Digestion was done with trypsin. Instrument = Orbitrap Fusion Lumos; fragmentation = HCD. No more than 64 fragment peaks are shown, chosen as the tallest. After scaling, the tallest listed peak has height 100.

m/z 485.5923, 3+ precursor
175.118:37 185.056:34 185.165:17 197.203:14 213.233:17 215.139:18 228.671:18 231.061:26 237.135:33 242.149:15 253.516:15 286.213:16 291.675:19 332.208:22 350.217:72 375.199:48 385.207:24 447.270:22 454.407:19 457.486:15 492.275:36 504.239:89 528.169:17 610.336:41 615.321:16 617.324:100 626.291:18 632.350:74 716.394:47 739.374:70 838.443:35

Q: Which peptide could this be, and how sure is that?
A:
1) HVIPYEVLEAER [99%]

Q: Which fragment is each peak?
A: 175.12 y1; 375.20 y3; 504.24 y4; 617.32 y5; 716.39 y6; 237.14 b2; 350.22 b3; 447.27 b4; 610.34 b5; 739.37 b6; 838.44 b7; 332.21 b3-18

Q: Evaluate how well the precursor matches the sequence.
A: Calc. m/z 485.5928, error -1.0 ppm.

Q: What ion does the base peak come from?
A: The ion observed at m/z 617.324 is y5. It represents the last 5 residues (LEAER), charge 1+.

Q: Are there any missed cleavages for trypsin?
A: Zero missed sites.